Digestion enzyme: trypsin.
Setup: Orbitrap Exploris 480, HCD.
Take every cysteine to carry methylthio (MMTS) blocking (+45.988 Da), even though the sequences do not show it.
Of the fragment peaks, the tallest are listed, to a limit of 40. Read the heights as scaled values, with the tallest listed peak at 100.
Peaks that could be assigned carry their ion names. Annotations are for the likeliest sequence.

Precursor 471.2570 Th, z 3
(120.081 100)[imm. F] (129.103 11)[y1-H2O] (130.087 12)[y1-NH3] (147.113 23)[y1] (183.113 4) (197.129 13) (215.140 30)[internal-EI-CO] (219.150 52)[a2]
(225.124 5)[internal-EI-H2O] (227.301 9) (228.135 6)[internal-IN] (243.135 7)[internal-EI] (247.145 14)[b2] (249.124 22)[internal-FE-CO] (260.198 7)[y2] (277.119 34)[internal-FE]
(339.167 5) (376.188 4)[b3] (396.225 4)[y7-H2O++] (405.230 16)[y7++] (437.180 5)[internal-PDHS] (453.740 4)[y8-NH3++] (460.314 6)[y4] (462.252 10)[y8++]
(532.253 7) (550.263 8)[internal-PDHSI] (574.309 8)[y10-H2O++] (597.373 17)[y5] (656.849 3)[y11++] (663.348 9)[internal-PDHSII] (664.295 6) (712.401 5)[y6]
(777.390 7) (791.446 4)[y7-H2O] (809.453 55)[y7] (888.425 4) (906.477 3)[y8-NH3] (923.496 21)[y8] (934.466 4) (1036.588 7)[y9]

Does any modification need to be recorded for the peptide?
The answer is no.

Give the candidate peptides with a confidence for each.
  VFEINPDHSIIK - near certain

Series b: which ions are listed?
b2 and b3.

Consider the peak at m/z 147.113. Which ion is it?
The m/z 147.113 peak is y1, meaning the last residue (K), charge 1+.

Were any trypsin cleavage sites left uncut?
None present.